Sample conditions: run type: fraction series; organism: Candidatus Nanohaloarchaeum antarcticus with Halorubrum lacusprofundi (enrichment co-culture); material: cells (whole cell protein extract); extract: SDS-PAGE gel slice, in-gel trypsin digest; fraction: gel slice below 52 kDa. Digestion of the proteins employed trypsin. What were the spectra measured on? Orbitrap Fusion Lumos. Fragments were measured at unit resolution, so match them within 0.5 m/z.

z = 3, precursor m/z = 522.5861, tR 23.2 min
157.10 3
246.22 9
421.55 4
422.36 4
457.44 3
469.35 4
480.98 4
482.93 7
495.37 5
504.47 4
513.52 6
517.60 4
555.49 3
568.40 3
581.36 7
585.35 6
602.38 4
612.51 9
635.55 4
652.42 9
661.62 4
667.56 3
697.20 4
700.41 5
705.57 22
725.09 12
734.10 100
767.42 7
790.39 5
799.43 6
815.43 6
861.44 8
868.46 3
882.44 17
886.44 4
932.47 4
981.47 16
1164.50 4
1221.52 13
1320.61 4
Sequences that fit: {"VGGENKVDDAGYDVK": "very high, 99%"}
Mods: none | Formula: C66H104N18O26 | Error: -0.3 ppm | Matched intensity: 67% | Precursor neutral mass: 1564.736 Da | Residues whose order the peaks leave open: G3-E4, G11-D13, V14-K15
Assignments: b2 157.10, y2 246.22, y10++ 555.49, b6-NH3 568.40, y5 581.36, b6 585.35, y11++ 612.51, y6 652.42, y13++ 705.57, y14-H2O++ 725.09, y14++ 734.10, y7 767.42, b8 799.43, y8 882.44, y9 981.47, b13 1320.61